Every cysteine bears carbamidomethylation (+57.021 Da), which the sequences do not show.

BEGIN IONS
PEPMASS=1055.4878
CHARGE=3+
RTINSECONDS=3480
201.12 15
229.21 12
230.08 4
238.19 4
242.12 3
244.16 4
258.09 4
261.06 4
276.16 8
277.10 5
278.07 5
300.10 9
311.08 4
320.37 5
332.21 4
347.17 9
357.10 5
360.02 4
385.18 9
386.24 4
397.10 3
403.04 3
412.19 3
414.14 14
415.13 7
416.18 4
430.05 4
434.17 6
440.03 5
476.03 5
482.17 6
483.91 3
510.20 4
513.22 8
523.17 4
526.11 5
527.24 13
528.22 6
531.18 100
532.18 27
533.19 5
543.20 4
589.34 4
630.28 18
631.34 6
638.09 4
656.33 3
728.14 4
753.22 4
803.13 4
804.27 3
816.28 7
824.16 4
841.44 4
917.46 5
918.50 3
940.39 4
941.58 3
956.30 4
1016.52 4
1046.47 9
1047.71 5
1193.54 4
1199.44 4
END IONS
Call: DIANIQDADLFVYNSEYM[Oxidation]ETWVPSAEK, 99%
Mods: oxidation on M18; Molecular formula: C141H206N32O49S; Precursor error: +2.6 ppm; Backbone bonds with an ion: 15 of 26; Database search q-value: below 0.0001; From protein: High-affinity zinc uptake system protein ZnuA (znuA, O34966); Neutral mass: 3163.442 Da; Order not fixed by the main ion series: D1-I2, Q6-A8, L10-Y17, E26-K27
Fragment annotation:
- 201.12: a2
- 229.21: b2
- 258.09: y2-H2O
- 276.16: y2
- 300.10: b3
- 347.17: y3
- 397.10: b4-NH3
- 414.14: b4
- 434.17: y4
- 510.20: b5-NH3
- 513.22: y5-H2O
- 527.24: b5
- 528.22: b5 13C
- 531.18: y5
- 532.18: y5 13C
- 630.28: y6
- 631.34: y6 13C
- 816.28: y7
- 841.44: b8
- 917.46: y8
- 918.50: y8 13C
- 956.30: b9
- 1046.47: y9
- 1193.54: y10

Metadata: The biological material was derived from Bacillus subtilis subsp. subtilis NCIB 3610 = ATCC 6051 = DSM 10. Sample conditions: strain: NCIB 3610; material: pellicle biofilm cells; time: 28 h. The digest was prepared with trypsin. Fragmentation mode: HCD. The fragment scans are low resolution (about ±0.5 m/z).